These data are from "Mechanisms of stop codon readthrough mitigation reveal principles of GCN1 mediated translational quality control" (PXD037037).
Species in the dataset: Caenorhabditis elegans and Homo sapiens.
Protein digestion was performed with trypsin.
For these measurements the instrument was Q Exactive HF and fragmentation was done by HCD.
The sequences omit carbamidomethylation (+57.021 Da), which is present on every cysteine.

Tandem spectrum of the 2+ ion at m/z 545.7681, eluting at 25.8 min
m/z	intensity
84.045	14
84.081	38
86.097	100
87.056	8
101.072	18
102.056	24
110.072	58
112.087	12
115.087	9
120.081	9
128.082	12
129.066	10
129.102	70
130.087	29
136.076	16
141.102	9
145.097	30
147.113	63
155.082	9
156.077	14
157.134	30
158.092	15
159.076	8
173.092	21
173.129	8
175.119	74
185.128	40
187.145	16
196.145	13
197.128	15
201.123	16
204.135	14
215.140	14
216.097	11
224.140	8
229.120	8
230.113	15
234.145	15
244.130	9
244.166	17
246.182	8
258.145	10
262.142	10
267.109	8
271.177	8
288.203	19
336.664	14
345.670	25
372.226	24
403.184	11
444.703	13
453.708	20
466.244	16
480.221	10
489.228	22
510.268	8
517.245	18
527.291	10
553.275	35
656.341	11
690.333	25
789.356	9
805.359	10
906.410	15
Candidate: LATDHSGFSR
Confidence: 99%
PTMs: none
Chemical formula: C46H71N15O16
Theoretical neutral mass: 1089.5203 Da
Matched intensity: 48%
Bonds covered: 7 of 9
Species: Caenorhabditis elegans
Assigned peaks:
ion	m/z
imm. L/I	86.097
imm. H	110.072
imm. R-NH3	112.087
imm. F	120.081
int. AT-CO	145.097
int. AT-H2O	155.082
a2	157.134
y1-NH3	158.092
int. AT	173.092
y1	175.119
b2	185.128
y6-H2O^2	336.664
y6^2	345.670
y7^2	403.184
y8-H2O^2	444.703
y8^2	453.708
y4	466.244
y9-H2O^2	480.221
y9^2	489.228
y5	553.275
y6	690.333
y7	805.359
y8	906.410